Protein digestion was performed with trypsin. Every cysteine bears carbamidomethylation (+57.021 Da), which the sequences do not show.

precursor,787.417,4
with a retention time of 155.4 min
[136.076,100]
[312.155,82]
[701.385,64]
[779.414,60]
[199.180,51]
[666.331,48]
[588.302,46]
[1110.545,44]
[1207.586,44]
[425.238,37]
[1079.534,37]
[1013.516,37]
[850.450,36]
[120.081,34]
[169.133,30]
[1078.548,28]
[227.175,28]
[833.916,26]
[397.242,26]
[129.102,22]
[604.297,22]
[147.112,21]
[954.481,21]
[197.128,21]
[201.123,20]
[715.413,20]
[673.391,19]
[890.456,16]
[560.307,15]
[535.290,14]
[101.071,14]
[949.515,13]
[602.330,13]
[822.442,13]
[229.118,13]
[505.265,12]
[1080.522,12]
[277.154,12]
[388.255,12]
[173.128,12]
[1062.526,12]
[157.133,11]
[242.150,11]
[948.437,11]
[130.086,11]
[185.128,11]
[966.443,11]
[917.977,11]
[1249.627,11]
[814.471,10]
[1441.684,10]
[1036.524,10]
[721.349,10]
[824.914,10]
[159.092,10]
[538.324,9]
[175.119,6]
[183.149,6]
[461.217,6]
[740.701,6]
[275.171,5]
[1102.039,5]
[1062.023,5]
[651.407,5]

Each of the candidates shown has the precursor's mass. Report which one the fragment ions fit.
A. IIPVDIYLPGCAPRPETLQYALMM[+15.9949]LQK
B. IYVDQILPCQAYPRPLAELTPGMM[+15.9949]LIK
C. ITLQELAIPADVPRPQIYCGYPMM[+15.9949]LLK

Option A, IIPVDIYLPGCAPRPETLQYALMM[+15.9949]LQK.

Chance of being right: 98%
Ions assigned: 136.076 -> imm Y; 312.155 -> int. PVD; 701.385 -> int. PVDIYL; 779.414 -> y6; 199.180 -> a2; 666.331 -> y5; 588.302 -> int. PVDIY; 1110.545 -> y19^2; 425.238 -> int. IPVD; 1013.516 -> y8; 850.450 -> y7; 1078.548 -> y19-64^2; 227.175 -> b2; 129.102 -> y1-18; 147.112 -> y1; 715.413 -> y6-64; 535.290 -> y4; 101.071 -> imm Q; 949.515 -> y8-64; 602.330 -> y5-64; 505.265 -> int. DIYL; 388.255 -> y3; 1062.526 -> y18^2 M+1; 130.086 -> y1-17; 917.977 -> y15^2; 814.471 -> b7; 538.324 -> b5; 740.701 -> y19^3; 275.171 -> y2; 1102.039 -> y19-17^2; 1062.023 -> y18^2; 651.407 -> b6